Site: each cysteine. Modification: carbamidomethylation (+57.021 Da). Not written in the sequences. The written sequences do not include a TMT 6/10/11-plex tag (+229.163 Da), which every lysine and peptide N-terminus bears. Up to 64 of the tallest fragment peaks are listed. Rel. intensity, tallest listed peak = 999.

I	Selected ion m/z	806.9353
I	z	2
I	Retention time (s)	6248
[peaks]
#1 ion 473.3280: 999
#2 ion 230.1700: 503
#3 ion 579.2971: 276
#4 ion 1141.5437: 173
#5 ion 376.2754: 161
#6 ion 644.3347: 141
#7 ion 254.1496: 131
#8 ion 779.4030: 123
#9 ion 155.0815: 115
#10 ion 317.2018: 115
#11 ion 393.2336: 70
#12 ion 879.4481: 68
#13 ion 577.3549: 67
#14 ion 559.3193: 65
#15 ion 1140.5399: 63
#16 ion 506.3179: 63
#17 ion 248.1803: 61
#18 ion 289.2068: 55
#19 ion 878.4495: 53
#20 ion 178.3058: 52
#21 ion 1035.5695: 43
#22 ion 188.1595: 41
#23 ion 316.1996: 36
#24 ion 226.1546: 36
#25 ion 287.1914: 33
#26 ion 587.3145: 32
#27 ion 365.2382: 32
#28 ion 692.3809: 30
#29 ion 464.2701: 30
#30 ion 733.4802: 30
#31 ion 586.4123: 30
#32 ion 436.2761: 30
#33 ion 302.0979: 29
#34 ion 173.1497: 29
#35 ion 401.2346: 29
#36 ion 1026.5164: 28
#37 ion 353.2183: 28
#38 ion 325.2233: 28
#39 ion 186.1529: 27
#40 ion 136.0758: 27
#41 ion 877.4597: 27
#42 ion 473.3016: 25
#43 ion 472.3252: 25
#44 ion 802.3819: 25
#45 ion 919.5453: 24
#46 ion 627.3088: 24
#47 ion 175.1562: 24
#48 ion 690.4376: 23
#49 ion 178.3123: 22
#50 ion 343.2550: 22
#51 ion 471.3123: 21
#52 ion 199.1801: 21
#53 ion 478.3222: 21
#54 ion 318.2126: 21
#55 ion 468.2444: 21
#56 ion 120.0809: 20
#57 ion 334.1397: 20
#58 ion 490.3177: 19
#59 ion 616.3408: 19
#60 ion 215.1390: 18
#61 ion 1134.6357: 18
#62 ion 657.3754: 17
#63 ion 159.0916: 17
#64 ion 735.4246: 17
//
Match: SFDIDAFDPK
Probability: 0.99
PTMs: only the fixed ones | Chemical formula: C69[13C]8H115N13[15N]2O22 | Monoisotopic mass: 1611.8550 Da | Backbone bonds with an ion: 7 of 9 | Measured neutral mass: 1611.856 Da | Specificity: one end was not made by the enzyme | Stretches of unproven order: D5-A6, F7-D8
Peak annotations: {"473.3280": "y2", "230.1700": "tag ion", "579.2971": "b3", "376.2754": "y1", "317.2018": "b1", "1140.5399": "b8", "289.2068": "a1", "878.4495": "b6", "692.3809": "b4", "464.2701": "b2", "436.2761": "a2", "120.0809": "F immonium", "334.1397": "internal DAF", "735.4246": "y4"}

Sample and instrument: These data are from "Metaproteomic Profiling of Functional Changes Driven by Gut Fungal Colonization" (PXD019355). The sample was prepared from Mus musculus. Sample conditions: material: jejunal tissue. Protease for the digest: trypsin. Precursors were fragmented using HCD; instrument: Orbitrap Fusion Lumos.